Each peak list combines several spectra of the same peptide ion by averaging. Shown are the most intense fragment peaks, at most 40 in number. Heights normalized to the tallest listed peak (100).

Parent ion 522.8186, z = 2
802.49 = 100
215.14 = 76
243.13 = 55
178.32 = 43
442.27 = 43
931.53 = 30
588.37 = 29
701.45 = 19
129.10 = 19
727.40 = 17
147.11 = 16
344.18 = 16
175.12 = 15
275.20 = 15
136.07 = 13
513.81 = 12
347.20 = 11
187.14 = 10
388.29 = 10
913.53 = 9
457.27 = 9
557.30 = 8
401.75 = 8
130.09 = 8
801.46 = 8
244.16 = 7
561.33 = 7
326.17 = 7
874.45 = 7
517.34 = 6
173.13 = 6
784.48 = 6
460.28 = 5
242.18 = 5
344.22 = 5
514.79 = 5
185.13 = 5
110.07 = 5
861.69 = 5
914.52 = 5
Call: LETLAEIKK
Estimated confidence: 0.99
Formula: C47H85N11O15; Monoisotopic mass: 1043.6227 Da; Cleavages seen: 7 of 8; From protein: Oligopeptidase A (prlC, P27298); Location: 574-582; Species: Escherichia coli; Residues whose order the peaks leave open: A5-E6
Explained peaks:
147.11 → y1
275.20 → y2
388.29 → y3
588.37 → y5
701.45 → y6
802.49 → y7
401.75 → y7(2+)
931.53 → y8
243.13 → b2
344.18 → b3
129.10 → y1-H2O
130.09 → y1-NH3
784.48 → y7-H2O
913.53 → y8-H2O
326.17 → b3-H2O
215.14 → a2
513.81 → prec-H2O(2+)
185.13 → int LA
242.18 → int IK
914.52 → y8-H2O isotope

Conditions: Taxonomy: Escherichia coli. Precursors were fragmented using HCD.